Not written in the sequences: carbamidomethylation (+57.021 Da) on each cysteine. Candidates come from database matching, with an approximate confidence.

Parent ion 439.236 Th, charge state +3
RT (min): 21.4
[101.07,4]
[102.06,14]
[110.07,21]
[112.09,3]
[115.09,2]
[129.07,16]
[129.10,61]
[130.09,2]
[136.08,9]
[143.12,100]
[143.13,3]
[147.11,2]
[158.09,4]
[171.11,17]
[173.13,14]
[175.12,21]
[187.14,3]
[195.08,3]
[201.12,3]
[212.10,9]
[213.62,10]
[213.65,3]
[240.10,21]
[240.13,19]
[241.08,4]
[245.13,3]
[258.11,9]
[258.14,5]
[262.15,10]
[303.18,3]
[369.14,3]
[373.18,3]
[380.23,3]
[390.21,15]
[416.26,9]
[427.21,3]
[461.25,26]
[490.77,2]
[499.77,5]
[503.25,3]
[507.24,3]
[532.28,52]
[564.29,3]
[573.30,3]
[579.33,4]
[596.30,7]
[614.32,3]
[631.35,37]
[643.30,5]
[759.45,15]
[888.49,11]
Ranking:
1. GLEQEKVAAQSR, probability 99%
Modifications: none; Molecular formula: C54H94N18O20; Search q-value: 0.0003; Order taken from the database: G1-L2, E3-Q4
Matched peaks:
m/z 175.12: y1
m/z 262.15: y2
m/z 390.21: y3
m/z 461.25: y4
m/z 532.28: y5
m/z 631.35: y6
m/z 759.45: y7
m/z 380.23: y7++
m/z 888.49: y8
m/z 573.30: y10++
m/z 171.11: b2
m/z 158.09: y1-NH3
m/z 245.13: y2-NH3
m/z 373.18: y3-NH3
m/z 614.32: y6-NH3
m/z 499.77: y9-H2O++
m/z 564.29: y10-H2O++
m/z 143.12: a2
m/z 240.10: internal EQ-H2O
m/z 258.11: internal EQ
m/z 101.07: imm. Q
m/z 102.06: imm. E
m/z 112.09: imm. R-NH3

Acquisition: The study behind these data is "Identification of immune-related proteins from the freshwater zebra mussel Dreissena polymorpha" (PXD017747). Derived from Dreissena polymorpha. Peptides were generated by digestion with trypsin. Acquisition instrument: Q Exactive HF.